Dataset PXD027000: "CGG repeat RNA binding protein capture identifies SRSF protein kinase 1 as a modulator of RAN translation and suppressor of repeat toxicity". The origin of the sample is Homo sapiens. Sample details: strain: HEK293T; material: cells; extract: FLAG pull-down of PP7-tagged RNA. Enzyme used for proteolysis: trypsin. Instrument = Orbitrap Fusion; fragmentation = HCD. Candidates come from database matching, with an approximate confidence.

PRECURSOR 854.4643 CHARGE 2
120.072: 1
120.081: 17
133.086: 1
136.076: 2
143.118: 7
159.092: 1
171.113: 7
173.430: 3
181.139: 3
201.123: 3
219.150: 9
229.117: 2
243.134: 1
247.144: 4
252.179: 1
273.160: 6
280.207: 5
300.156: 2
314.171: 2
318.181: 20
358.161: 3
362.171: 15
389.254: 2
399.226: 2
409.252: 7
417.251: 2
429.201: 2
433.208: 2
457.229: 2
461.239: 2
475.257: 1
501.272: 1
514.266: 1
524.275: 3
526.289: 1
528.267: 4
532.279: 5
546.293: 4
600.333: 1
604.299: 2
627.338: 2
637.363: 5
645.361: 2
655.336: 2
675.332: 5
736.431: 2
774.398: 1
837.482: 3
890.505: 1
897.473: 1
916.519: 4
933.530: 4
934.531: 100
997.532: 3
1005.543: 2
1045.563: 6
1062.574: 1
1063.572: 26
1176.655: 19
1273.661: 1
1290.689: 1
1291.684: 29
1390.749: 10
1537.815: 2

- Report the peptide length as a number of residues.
  15 residues in total.

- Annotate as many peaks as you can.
  181.14 is y1; 280.21 is y2; 409.25 is y3; 524.28 is y4; 637.36 is y5; 736.43 is y6; 837.48 is y7; 934.53 is y8; 1063.57 is y9; 1176.66 is y10; 1291.68 is y11; 1390.75 is y12; 1537.82 is y13; 171.11 is b2; 318.18 is b3; 417.25 is b4; 532.28 is b5; 645.36 is b6; 774.40 is b7; 916.52 is y8-18; 1045.56 is y9-18; 1273.66 is y11-18; 514.27 is b5-18; 143.12 is a2; 389.25 is a4; 201.12 is int(TV); 219.15 is int(VF-28); 229.12 is int(DL); 243.13 is int(LE); 247.14 is int(VF); 358.16 is int(DLE); 362.17 is int(FVD); 457.23 is int(VDLE); 461.24 is int(VFVD); 475.26 is int(FVDL); 526.29 is int(PTVID); 120.08 is immonium F

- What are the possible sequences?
  AVFVDLEPTVIDEVR[Label:13C(6)] - 99%

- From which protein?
  Tubulin alpha-1A chain (TUBA1A, Q71U36), residues 65 to 79 (other genes whose proteins hold it: 2).